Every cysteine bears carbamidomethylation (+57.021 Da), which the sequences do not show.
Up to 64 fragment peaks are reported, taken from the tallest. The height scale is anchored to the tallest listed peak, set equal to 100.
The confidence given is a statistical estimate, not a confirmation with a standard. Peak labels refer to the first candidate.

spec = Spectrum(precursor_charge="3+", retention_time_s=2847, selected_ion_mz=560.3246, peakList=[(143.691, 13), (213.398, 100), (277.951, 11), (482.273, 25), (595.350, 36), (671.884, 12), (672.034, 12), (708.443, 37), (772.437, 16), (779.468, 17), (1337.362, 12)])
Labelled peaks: [(772.44, "y8"), (482.27, "b4"), (595.35, "b5 +I"), (708.44, "b6 +L"), (779.47, "b7 +A")]
Peptide call: LRPDILAQGQQVAAAK
Match probability: 90%
Modifications: none; Calculated mass: 1677.9526 Da; Error: -0.4 ppm; Intensity explained: 45%; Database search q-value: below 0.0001; Protein: Fructose-bisphosphate aldolase (fba, P9WQA3); Location: 222-237; Measured neutral mass: 1677.952 Da; Stretches of unproven order: L1-D4, G9-K16

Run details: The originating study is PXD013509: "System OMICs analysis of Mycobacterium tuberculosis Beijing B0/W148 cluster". The analysed material came from Mycobacterium tuberculosis. Sample details: material: cells; medium: Middlebrook 7H9 with OADC; extract: whole-cell lysate, in-gel trypsin digest. Peptides were produced with trypsin as the protease. Spectra were acquired on Q Exactive.